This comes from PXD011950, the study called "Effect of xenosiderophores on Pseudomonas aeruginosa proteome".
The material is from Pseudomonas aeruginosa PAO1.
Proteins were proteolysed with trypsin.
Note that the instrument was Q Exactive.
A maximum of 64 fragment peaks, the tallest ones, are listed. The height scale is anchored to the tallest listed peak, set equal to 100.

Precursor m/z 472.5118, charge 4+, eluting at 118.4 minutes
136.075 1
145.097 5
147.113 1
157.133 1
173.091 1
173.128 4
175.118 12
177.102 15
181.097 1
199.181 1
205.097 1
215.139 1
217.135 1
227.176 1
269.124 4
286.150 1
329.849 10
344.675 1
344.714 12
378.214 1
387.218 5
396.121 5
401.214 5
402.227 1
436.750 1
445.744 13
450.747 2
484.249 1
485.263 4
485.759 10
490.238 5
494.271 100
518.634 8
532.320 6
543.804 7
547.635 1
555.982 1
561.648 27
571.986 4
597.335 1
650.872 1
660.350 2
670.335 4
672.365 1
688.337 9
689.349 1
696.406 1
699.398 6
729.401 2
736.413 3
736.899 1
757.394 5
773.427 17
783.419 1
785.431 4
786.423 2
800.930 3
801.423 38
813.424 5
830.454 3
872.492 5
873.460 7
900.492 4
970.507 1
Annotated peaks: 175.118 = y_1 +R | 532.320 = y_4 +PFL | 344.714 = y_5^2 +R | 402.227 = y_6^2 +D | 445.744 = y_7^2 +S | 494.271 = y_8^2 +P | 329.849 = y_8^3 | 543.804 = y_9^2 +V | 650.872 = y_11^2 +TL | 699.398 = y_12^2 +P | 518.634 = y_13^3 +R | 561.648 = y_14^3 +E | 205.097 = b_2 +GF | 490.238 = b_4 +ER | 688.337 = b_6 +PT | 344.675 = b_6^2 | 801.423 = b_7 +L | 401.214 = b_7^2 | 900.492 = b_8 +V | 450.747 = b_8^2 | 785.431 = y_6-H2O | 786.423 = y_6-NH3 | 873.460 = y_7-NH3 | 970.507 = y_8-NH3 | 485.263 = y_8-H2O^2 | 485.759 = y_8-NH3^2 | 670.335 = b_6-H2O | 783.419 = b_7-H2O | 177.102 = a_2 | 773.427 = a_7 | 872.492 = a_8 | 215.139 = TL internal | 286.150 = ER internal | 484.249 = ERPT internal
Peptide candidates: {"GFERPTLVPSDRPFLR": 0.99}
Molecular formula: C86H135N25O23 | Calculated monoisotopic mass: 1886.0163 Da | Matched intensity: 83% | Backbone bonds with an ion: 12 of 15 | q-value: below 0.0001 | From protein: PvdL (pvdL, Q9I157) | Stretches of unproven order: G1-F2, P13-L15